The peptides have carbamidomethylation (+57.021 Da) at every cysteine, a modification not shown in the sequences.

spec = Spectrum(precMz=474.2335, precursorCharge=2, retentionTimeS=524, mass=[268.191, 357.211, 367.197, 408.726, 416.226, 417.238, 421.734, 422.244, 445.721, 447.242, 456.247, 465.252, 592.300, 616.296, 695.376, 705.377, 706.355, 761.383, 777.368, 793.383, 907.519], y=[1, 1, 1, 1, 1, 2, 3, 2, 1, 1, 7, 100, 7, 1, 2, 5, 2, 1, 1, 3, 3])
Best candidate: GPSNPQGYK 90%
PTMs: none; Explained intensity: 5%; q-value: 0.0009; Order not shown by the fragments: N4-Q6, G7-K9
Assignments: y3+ = 367.197, y8++ = 445.721, y6+ = 706.355, y7+ = 793.383

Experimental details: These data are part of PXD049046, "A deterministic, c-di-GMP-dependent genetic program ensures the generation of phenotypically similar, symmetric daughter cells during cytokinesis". Taxonomy: Myxococcus xanthus. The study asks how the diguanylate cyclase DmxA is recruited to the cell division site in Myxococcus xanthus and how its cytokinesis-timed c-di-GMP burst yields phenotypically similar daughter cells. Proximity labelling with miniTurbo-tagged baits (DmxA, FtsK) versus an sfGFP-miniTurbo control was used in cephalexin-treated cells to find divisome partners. The sample: material: cells; treatment: biotin 100 µM and cephalexin 35 µg/ml; time: 4 h; medium: 1% CTT liquid medium; extract: streptavidin enrichment of biotinylated proteins, on-bead tryptic digest. The peptides come from proteins digested with trypsin. Run on Orbitrap Exploris 480, fragmented with HCD.